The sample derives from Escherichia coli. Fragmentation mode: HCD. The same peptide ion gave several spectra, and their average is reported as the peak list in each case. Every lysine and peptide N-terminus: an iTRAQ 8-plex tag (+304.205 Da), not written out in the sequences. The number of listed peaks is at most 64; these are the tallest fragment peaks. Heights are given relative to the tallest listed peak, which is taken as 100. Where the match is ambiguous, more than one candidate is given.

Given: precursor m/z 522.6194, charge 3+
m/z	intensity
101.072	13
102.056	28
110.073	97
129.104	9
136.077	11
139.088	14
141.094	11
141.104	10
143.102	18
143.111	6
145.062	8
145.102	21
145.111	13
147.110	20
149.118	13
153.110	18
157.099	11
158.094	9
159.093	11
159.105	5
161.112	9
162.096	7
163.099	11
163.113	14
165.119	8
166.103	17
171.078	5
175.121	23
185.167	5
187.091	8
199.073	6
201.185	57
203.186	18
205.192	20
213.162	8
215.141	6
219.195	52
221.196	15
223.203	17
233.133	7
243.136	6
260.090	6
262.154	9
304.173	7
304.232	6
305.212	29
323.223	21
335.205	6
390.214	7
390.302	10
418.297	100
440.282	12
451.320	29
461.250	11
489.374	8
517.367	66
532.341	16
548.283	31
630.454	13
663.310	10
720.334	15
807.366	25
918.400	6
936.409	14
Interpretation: LVIESGDSAQSR
Match probability: 0.99
Monoisotopic mass: 1564.8364 Da
Matched intensity: 39%
Cleavages seen: 11 of 11
From protein: UPF0482 protein YnfB (ynfB, P76170)
Residues: 33-44
Species: Escherichia coli
Order not fixed by the main ion series: none
Fragment annotation:
101.072	13	Q immonium
102.056	28	E immonium
110.073	97	n/a
129.104	9	n/a
136.077	11	n/a
139.088	14	n/a
141.094	11	n/a
141.104	10	n/a
143.102	18	n/a
143.111	6	n/a
145.062	8	n/a
145.102	21	n/a
145.111	13	n/a
147.110	20	n/a
149.118	13	n/a
153.110	18	n/a
157.099	11	n/a
158.094	9	y1-NH3
159.093	11	n/a
159.105	5	n/a
161.112	9	n/a
162.096	7	n/a
163.099	11	n/a
163.113	14	n/a
165.119	8	n/a
166.103	17	n/a
171.078	5	n/a
175.121	23	y1
185.167	5	n/a
187.091	8	n/a
199.073	6	n/a
201.185	57	n/a
203.186	18	n/a
205.192	20	n/a
213.162	8	n/a
215.141	6	n/a
219.195	52	n/a
221.196	15	n/a
223.203	17	n/a
233.133	7	n/a
243.136	6	n/a
260.090	6	int. SGD
262.154	9	y2
304.173	7	n/a
304.232	6	n/a
305.212	29	tag ion
323.223	21	n/a
335.205	6	n/a
390.214	7	y3
390.302	10	a1
418.297	100	b1
440.282	12	n/a
451.320	29	n/a
461.250	11	y4
489.374	8	a2
517.367	66	b2
532.341	16	n/a
548.283	31	y5
630.454	13	b3
663.310	10	y6
720.334	15	y7
807.366	25	y8
918.400	6	y9-H2O
936.409	14	y9